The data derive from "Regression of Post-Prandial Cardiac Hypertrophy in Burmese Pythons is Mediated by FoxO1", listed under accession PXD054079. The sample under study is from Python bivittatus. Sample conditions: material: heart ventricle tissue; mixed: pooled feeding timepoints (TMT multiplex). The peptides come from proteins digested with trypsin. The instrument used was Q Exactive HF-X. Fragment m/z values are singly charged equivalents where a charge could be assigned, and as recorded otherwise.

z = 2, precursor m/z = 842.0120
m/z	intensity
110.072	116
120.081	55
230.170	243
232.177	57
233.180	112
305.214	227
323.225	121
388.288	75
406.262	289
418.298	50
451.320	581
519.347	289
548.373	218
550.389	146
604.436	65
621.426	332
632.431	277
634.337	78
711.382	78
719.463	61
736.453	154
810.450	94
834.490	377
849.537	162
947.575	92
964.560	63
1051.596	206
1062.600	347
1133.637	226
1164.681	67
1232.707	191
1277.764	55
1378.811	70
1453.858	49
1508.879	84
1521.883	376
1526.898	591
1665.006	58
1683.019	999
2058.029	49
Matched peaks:
y1 +K[TMTpro]	451.320
y2 +V	550.389
y3 +A	621.426
y4 +D	736.453
y5 +I	849.537
y6 +D	964.560
y7 +S	1051.596
y8 +I	1164.681
y9 +L	1277.764
b1 +[TMTpro]-T	406.262
b2 +L	519.347
b3 +I	632.431
b4 +S	719.463
b5 +D	834.490
b6 +I	947.575
b7 +D	1062.600
b8 +A	1133.637
b9 +V	1232.707
a3	604.436
p	1683.019
whole tag	305.214
Possible peptides:
* [TMTpro]-TLISDIDAVK[TMTpro] (0.99)
Modifications: a TMTpro tag on the N-terminus and a TMTpro tag on K10
Molecular formula: C63[13C]14H133N13[15N]4O23
Calculated mass: 1682.0111 Da
Share of listed intensity explained: 67%
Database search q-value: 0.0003
Protein's organism: Python bivittatus
Precursor neutral mass: 1682.009 Da